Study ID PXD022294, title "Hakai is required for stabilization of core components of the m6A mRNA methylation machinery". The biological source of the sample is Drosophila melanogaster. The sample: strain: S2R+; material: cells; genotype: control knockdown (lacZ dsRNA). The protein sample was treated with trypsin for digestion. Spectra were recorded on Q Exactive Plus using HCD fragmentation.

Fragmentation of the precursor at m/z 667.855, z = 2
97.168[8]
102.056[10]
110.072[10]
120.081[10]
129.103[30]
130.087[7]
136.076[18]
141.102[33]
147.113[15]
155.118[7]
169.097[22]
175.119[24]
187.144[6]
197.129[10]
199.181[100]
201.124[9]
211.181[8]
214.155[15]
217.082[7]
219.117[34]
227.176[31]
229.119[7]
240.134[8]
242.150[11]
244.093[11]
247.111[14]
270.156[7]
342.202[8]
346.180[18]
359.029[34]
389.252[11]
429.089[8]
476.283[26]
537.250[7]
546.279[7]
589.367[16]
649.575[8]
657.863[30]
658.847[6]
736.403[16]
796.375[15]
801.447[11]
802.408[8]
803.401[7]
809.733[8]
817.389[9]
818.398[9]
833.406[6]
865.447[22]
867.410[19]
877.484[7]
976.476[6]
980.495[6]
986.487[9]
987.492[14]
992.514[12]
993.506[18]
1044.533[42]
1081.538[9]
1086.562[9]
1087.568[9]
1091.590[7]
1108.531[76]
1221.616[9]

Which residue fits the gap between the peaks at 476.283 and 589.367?
The two peaks differ by 113.084; this matches leucine or isoleucine (L/I), residue mass 113.084.

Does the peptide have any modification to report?
Yes, oxidation on M6.

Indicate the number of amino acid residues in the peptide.
11 residues in total.

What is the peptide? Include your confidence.
IIDQEM[Oxidation]ISTLR (99%)

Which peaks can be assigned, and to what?
  102.056 E immonium
  175.119 y1
  199.181 a2
  227.176 b2
  342.202 b3
  389.252 y3
  476.283 y4
  589.367 y5
  658.847 prec-18^2+
  736.403 y6
  801.447 y7-64
  865.447 y7
  976.476 y8-17
  993.506 y8
  1044.533 y9-64
  1108.531 y9
  1221.616 y10

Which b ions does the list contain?
b2 and b3.

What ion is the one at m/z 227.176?
It is b2 at m/z 227.176: the first 2 residues (II), charge 1+.

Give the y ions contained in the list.
y1, y3, y4, y5, y6, y7, y8, y9 and y10.